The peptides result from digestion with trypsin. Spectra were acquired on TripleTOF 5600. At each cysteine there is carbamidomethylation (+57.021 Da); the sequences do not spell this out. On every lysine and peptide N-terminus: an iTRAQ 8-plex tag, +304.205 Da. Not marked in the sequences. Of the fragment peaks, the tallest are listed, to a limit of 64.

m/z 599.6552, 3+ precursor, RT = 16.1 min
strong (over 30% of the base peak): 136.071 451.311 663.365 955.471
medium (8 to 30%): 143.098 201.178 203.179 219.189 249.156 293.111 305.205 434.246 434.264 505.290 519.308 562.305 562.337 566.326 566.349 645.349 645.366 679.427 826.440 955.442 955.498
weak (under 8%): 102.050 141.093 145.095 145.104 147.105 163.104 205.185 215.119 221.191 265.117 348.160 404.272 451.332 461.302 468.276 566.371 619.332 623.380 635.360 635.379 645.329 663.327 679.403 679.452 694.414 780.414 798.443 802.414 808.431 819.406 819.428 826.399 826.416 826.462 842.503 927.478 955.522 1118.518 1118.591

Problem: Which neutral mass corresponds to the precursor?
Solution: 1795.944 Da; that is (m/z − 1.00728) times 3.

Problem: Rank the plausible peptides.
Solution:
1. EAGTYEYLDK (0.99)

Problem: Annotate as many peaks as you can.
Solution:
  434.264 b1
  451.311 y1
  505.290 b2
  562.305 b3
  566.349 y2
  635.360 a4
  645.349 b4-H2O
  663.365 b4
  679.427 y3
  826.416 b5
  842.503 y4
  955.471 b6
  1118.518 b7

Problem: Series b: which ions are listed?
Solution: b1, b2, b3, b4, b5, b6 and b7.

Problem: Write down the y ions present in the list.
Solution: y1, y2, y3 and y4.

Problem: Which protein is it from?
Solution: glutamate-1-semialdehyde 2,1-aminomutase (Ahy_A03g016588, A0A445E3R9), residues 360 to 369; it is shared, with other genes numbering 2.